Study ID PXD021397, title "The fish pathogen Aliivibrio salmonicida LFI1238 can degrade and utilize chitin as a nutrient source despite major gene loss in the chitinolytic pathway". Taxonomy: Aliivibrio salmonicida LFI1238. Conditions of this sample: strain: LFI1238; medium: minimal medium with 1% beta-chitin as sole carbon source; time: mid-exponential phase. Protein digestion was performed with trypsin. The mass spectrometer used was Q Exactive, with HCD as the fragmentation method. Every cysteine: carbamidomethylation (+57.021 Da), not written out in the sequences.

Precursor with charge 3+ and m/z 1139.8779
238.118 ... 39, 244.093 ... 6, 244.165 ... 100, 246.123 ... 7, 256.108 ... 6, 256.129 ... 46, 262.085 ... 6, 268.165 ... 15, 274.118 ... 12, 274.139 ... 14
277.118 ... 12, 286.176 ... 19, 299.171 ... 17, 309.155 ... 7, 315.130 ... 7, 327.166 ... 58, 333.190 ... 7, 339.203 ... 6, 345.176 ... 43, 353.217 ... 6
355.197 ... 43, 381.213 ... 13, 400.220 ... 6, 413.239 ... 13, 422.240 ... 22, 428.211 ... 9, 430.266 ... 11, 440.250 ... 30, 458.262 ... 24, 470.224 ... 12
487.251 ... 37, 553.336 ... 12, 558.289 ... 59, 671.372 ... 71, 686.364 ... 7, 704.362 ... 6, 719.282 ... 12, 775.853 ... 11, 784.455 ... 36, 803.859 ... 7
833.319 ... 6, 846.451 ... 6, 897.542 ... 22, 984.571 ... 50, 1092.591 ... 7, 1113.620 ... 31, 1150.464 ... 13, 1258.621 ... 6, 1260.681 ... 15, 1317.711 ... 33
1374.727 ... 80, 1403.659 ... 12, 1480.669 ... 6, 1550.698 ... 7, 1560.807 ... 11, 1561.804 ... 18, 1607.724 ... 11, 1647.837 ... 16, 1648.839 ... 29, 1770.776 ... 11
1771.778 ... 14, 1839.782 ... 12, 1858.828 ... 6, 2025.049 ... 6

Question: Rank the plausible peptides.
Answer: ATTALLDSMTHFNM[Oxidation]GYSWGGFESLILANEPK
Certainty: 95%

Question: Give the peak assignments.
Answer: internal NE = 244.093, y2 = 244.165, internal SW-CO = 246.123, internal SW-H2O = 256.108, b3-H2O = 256.129, internal NM[Oxidation] = 262.085, internal TAL-H2O = 268.165, internal SW = 274.118, b3 = 274.139, internal FE = 277.118, internal TAL = 286.176, internal LAN = 299.171, internal ANE = 315.130, b4-H2O = 327.166, b4 = 345.176, y3-H2O = 355.197, internal ALLD = 413.239, internal LANE = 428.211, a5 = 430.266, b5-H2O = 440.250, b5 = 458.262, y4-NH3 = 470.224, y4 = 487.251, b6-H2O = 553.336, y5 = 558.289, y6 = 671.372, b14 2+ = 775.853, y7 = 784.455, y8 = 897.542, y9 = 984.571, y10 = 1113.620, y11 = 1260.681, y12 = 1317.711, y13 = 1374.727, b13 = 1403.659, y26 2+ = 1480.669, b14 = 1550.698, y14 = 1560.807, y14 isotope = 1561.804, b15 = 1607.724, y15 = 1647.837, y15 isotope = 1648.839, b16 = 1770.776, b16 isotope = 1771.778

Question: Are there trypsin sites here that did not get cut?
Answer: None present.